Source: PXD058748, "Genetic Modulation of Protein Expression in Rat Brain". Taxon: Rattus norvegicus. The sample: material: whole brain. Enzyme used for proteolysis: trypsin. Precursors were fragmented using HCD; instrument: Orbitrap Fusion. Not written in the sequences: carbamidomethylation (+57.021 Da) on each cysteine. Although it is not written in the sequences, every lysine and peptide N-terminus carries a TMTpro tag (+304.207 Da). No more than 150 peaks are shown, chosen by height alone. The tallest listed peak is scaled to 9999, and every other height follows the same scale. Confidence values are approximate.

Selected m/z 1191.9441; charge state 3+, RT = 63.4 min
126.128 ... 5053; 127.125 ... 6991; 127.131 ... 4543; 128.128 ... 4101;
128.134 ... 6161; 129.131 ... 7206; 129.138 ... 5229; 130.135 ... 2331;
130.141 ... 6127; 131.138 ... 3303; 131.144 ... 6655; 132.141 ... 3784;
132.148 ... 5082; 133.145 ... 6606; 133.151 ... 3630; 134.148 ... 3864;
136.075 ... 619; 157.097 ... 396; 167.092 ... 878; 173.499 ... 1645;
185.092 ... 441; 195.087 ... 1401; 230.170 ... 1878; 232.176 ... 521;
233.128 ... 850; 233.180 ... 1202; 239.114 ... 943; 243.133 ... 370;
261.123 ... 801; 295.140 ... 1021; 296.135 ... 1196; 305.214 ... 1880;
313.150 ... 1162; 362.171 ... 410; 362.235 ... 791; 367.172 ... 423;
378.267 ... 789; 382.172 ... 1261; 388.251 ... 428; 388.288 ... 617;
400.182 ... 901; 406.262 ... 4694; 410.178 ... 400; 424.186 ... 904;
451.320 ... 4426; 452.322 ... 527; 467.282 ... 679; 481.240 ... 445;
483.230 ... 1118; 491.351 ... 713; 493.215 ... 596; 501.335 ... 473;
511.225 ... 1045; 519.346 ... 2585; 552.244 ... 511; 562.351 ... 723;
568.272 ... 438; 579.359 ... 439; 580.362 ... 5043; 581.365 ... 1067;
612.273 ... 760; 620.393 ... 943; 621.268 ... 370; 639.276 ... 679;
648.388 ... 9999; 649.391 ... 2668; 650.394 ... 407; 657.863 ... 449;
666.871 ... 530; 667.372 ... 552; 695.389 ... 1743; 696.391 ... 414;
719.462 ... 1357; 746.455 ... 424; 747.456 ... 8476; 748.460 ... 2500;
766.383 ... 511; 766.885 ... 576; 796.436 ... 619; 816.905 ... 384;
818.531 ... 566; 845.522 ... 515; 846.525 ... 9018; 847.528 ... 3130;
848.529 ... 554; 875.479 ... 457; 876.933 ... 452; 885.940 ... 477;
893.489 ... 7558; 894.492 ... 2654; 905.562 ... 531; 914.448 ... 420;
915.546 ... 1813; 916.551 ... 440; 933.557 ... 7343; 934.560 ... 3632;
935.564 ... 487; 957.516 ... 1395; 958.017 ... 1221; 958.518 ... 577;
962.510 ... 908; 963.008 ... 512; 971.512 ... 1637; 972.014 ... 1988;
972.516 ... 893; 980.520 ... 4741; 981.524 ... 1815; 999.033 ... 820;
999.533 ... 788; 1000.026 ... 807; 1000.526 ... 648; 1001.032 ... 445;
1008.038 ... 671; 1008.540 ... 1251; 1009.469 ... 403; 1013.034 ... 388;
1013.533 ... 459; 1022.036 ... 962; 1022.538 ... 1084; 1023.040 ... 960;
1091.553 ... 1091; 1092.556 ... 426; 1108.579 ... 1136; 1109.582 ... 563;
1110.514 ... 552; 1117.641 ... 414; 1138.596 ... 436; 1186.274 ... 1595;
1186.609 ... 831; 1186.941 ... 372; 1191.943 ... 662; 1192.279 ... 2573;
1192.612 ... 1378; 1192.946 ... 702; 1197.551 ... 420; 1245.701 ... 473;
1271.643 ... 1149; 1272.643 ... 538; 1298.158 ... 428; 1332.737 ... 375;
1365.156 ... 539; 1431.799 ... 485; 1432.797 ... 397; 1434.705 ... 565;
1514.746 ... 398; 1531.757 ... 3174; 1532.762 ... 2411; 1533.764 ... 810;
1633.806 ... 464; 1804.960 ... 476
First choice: TLEVVSPSQSVTGSAGHTPYYQSPTDEK (confident)
Elemental formula: C144[13C]14H247N35[15N]4O54 | Precursor mass error: -0.8 ppm | Explained intensity: 88% | Cleavages seen: 22 of 27 | Organism: Rattus norvegicus | Order taken from the database: P7-S8, T12-G16
Interpreted peaks: 126.128 = tag reporter, 127.125 = tag reporter, 127.131 = tag reporter, 128.128 = tag reporter, 128.134 = tag reporter, 129.131 = tag reporter, 129.138 = tag reporter, 130.135 = tag reporter, 130.141 = tag reporter, 131.138 = tag reporter, 131.144 = tag reporter, 132.141 = tag reporter, 132.148 = tag reporter, 133.145 = tag reporter, 133.151 = tag reporter, 134.148 = tag reporter, 136.075 = Imm-Y, 157.097 = SP-CO internal, 167.092 = GH-CO internal, 185.092 = SP internal, 195.087 = GH internal, 233.128 = PY-CO internal, 239.114 = HT internal, 243.133 = LE internal, 261.123 = PY internal, 295.140 = PSQ-H2O internal, 296.135 = GHT internal, 305.214 = whole tag, 313.150 = PSQ internal, 362.171 = TPY internal, 367.172 = AGHT internal, 378.267 = a1, 400.182 = SPSQ internal, 406.262 = b1, 424.186 = PYY internal, 451.320 = y1, 452.322 = y1 M+1, 491.351 = a2, 501.335 = b2-H2O, 519.346 = b2, 552.244 = PYYQ internal, 562.351 = y2-H2O, 580.362 = y2, 581.365 = y2 M+1, 620.393 = a3, 639.276 = PYYQS internal, 648.388 = b3, 649.391 = b3 M+1, 650.394 = b3 M+2, 695.389 = y3, 696.391 = y3 M+1, 719.462 = a4, 747.456 = b4, 748.460 = b4 M+1, 766.383 = y10(2+), 766.885 = y10(2+) M+1, 796.436 = y4, 816.905 = y11(2+), 818.531 = a5, 846.525 = b5, 847.528 = b5 M+1, 848.529 = b5 M+2, 875.479 = y5-H2O, 893.489 = y5, 894.492 = y5 M+1, 905.562 = a6, 915.546 = b6-H2O, 916.551 = b6-H2O M+1, 933.557 = b6, 934.560 = b6 M+1, 935.564 = b6 M+2, 962.510 = y6-H2O, 971.512 = b17(2+), 972.014 = b17(2+) M+1, 972.516 = b17(2+) M+2, 980.520 = y6, 981.524 = y6 M+1, 1013.034 = b18-H2O(2+), 1013.533 = b18-H2O(2+) M+1, 1022.036 = b18(2+), 1022.538 = b18(2+) M+1, 1023.040 = b18(2+) M+2, 1091.553 = y7-NH3, 1092.556 = y7-NH3 M+1, 1108.579 = y7, 1109.582 = y7 M+1, 1117.641 = b8, 1186.274 = p-NH3(3+), 1186.609 = p-NH3(3+) M+1, 1186.941 = p-NH3(3+) M+2, 1191.943 = p(3+), 1192.279 = p(3+) M+1, 1192.612 = p(3+) M+2, 1192.946 = p(3+) M+3, 1245.701 = b9, 1271.643 = y8, 1272.643 = y8 M+1, 1332.737 = b10, 1431.799 = b11, 1432.797 = b11 M+1, 1434.705 = y9, 1531.757 = y10, 1532.762 = y10 M+1, 1533.764 = y10 M+2, 1804.960 = b16